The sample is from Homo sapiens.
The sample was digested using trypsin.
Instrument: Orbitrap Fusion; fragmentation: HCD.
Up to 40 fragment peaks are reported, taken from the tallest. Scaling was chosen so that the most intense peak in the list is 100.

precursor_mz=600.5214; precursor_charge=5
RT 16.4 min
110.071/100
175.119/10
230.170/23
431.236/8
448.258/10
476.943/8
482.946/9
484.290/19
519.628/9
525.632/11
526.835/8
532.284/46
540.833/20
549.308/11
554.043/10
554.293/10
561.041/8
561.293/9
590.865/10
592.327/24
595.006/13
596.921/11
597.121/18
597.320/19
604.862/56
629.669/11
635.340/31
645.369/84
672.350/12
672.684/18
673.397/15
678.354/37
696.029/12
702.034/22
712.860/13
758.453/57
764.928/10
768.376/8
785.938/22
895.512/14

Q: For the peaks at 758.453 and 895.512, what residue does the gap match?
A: A residue mass of 137.059, that of histidine (H), matches the observed gap of 137.059.

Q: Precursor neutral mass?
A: Evaluating 5 × (m/z − 1.00728) gives 2997.571 Da.

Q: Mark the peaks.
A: 175.119 (y1+) | 431.236 (y3+) | 532.284 (y4+) | 645.369 (y5+) | 758.453 (y6+) | 895.512 (y7+) | 448.258 (y7++) | 712.860 (y12++) | 484.290 (b4++) | 540.833 (b5++) | 604.862 (b6++) | 673.397 (b7++) | 482.946 (b8+++) | 525.632 (b9+++) | 549.308 (b10+++) | 592.327 (b11+++) | 635.340 (b12+++) | 678.354 (b13+++) | 702.034 (b14+++) | 768.376 (y13-NH3++) | 596.921 (p-H2O^5) | 597.121 (p-NH3^5) | 110.071 (imm. H) | 230.170 (cleaved tag) | 597.320 (p-NH3^5 isotope)

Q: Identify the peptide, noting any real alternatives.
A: (tmt)-HK(tmt)ENLQHTQAEEEAHLLTQQR
Confidence: 99%